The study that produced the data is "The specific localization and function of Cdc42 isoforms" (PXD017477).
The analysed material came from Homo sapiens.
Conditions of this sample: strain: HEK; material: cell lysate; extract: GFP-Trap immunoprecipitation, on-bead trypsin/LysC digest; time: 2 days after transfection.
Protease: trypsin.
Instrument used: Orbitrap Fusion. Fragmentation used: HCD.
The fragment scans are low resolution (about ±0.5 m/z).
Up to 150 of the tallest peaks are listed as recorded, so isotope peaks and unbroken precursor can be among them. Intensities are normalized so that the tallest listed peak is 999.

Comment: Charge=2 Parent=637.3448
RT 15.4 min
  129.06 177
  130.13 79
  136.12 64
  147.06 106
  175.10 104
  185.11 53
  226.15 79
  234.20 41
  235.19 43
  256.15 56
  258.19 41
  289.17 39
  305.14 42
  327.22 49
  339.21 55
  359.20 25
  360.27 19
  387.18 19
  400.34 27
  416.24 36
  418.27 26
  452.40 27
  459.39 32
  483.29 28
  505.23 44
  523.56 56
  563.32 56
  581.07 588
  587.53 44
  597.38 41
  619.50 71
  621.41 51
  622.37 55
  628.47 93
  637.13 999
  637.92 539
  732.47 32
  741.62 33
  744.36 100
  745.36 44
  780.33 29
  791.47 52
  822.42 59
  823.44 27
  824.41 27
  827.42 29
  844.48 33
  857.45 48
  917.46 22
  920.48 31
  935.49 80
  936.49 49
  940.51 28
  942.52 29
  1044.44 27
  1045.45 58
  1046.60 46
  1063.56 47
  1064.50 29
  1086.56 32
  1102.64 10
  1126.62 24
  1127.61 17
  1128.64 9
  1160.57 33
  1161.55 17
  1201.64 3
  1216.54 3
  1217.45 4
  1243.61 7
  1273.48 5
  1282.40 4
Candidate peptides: {"IPQLMKEEASK": 0.99}
PTMs: none; Molecular formula: C55H96N14O18S; Calculated mass: 1272.6748 Da; Intensity explained: 33%; Cleavages seen: 8 of 10; Neutral mass: 1272.675 Da; Residues the ladder does not order: M5-K6
Matched peaks:
- y1, 147.06
- y2, 234.20
- y3, 305.14
- y5, 563.32
- y7, 822.42
- y8, 935.49
- y9, 1063.56
- y10, 1160.57
- y10++, 581.07
- b3, 339.21
- b4, 452.40
- b10, 1127.61
- y1-H2O, 129.06
- y4-H2O, 416.24
- y8-H2O, 917.46
- y9-H2O, 1045.45
- precursor-H2O++, 628.47
- y8 iso1, 936.49
- y9 iso1, 1064.50
- b10 iso1, 1128.64
- y10 iso1, 1161.55